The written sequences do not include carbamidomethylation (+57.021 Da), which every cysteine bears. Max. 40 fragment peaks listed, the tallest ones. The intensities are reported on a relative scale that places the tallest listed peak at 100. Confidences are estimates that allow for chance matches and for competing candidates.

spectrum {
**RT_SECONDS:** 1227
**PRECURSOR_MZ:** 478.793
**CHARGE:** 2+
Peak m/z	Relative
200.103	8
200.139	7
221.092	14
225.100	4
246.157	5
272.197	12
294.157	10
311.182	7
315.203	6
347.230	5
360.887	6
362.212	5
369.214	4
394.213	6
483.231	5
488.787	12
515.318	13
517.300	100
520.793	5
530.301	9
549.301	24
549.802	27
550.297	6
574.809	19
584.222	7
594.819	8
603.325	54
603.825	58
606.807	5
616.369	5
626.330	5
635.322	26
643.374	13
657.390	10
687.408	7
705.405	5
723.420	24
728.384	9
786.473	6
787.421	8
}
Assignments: 347.230 [y2] | 515.318 [y4] | 616.369 [y5] | 687.408 [y6] | 786.473 [y7]
Best hit: VAVATPAK(lac)K
Estimated confidence: unlikely

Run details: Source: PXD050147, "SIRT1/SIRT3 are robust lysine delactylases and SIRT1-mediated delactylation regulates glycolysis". Sample organism: Homo sapiens. The sample: strain: HepG2; material: cells; health: hepatoblastoma; genotype: SIRT1 knockout; extract: lysine lactylation peptide enrichment (pan anti-Kla). Proteolysis: trypsin. These are HCD spectra acquired on Q Exactive HF.